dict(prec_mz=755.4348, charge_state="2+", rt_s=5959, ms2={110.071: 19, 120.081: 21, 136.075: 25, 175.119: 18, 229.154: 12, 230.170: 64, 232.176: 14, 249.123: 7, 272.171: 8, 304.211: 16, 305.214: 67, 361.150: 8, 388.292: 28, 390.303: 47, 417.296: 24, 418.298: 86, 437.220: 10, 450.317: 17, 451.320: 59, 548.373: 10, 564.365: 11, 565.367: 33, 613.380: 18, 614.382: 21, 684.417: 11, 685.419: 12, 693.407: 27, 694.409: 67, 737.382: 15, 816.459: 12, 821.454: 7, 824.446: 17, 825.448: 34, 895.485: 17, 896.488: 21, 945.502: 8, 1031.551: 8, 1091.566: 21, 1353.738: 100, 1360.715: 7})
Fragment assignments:
m/z 451.32: y1 +K(tmtpro)
m/z 614.38: y2 +Y
m/z 685.42: y3 +A
m/z 816.46: y4 +M
m/z 945.50: y5 +E
m/z 418.30: b1 +(tmtpro)-L
m/z 565.37: b2 +F
m/z 694.41: b3 +E
m/z 825.45: b4 +M
m/z 896.49: b5 +A
m/z 390.30: a1
m/z 120.08: imm F
m/z 136.08: imm Y
m/z 305.21: tag ion
Suggested sequence: (tmtpro)-LFEMAYK(tmtpro)
Match confidence: very strong
Elemental formula: C59[13C]14H114N10[15N]4O17S
Share of listed intensity explained: 50%
Bond coverage: 6 of 6
Protein: Stress-70 protein, mitochondrial (Hspa9, P38647)
Organism: Mus musculus

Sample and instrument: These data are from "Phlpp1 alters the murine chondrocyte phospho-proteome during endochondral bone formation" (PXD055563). The sample material stems from Mus musculus. Experimental condition: material: chondrocytes; extract: total protein (unenriched); fraction: 07. Digestion: trypsin. Run on Orbitrap Fusion Lumos.